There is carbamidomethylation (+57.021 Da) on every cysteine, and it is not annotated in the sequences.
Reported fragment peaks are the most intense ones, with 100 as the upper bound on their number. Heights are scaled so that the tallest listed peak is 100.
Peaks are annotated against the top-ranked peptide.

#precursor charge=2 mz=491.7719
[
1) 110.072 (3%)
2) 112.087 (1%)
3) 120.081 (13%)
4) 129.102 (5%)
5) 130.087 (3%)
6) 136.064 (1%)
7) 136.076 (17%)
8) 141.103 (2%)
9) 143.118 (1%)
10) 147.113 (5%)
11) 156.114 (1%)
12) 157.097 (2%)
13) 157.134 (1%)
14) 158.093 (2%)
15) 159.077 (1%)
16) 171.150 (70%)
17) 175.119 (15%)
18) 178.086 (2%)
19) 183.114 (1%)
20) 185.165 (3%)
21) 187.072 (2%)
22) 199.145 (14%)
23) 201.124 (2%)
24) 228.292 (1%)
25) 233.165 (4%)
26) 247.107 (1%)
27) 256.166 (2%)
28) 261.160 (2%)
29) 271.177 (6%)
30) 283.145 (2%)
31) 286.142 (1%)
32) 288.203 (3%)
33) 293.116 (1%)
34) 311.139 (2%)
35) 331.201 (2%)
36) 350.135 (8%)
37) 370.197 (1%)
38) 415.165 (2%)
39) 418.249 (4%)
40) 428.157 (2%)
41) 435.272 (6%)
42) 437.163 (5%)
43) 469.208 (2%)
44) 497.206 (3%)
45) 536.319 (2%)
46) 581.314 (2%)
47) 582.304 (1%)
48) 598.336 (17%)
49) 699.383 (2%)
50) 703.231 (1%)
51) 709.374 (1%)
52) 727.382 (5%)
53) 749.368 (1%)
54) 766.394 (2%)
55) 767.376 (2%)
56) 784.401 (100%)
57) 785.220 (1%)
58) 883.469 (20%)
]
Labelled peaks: 175.12 (y(1)) | 288.20 (y(2)) | 435.27 (y(3)) | 598.34 (y(4)) | 727.38 (y(5)) | 784.40 (y(6)) | 883.47 (y(7)) | 199.15 (b(2)) | 256.17 (b(3)) | 158.09 (y(1)-NH3) | 271.18 (y(2)-NH3) | 418.25 (y(3)-NH3) | 581.31 (y(4)-NH3) | 709.37 (y(5)-H2O) | 766.39 (y(6)-H2O) | 767.38 (y(6)-NH3) | 171.15 (a(2)) | 129.10 (int(VG-CO)) | 157.10 (int(VG)) | 159.08 (int(GE-CO)) | 187.07 (int(GE)) | 233.17 (int(FI-CO)) | 261.16 (int(FI)) | 283.15 (int(YF-CO)) | 286.14 (int(VGE)) | 293.12 (int(EY)) | 311.14 (int(YF)) | 350.14 (int(GEY)) | 497.21 (int(GEYF)) | 112.09 (Imm-R-NH3) | 120.08 (Imm-F) | 136.08 (Imm-Y)
Proposed sequence: VVGEYFIR
Assignment confidence: secure, 99%
Modified residues: none; Calculated monoisotopic mass: 981.5284 Da; Precursor mass error: +0.9 ppm; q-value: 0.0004; Species: Bombyx mori; Residues the ladder does not order: none

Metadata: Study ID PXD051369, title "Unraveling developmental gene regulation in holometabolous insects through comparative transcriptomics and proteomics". Species sampled: Bombyx mori. Sample details: material: whole animal; time: pupa, day 3 post-pupation; stage: pupa. Proteolysis: trypsin. Mass spectrometer Orbitrap Exploris 480, fragmentation HCD.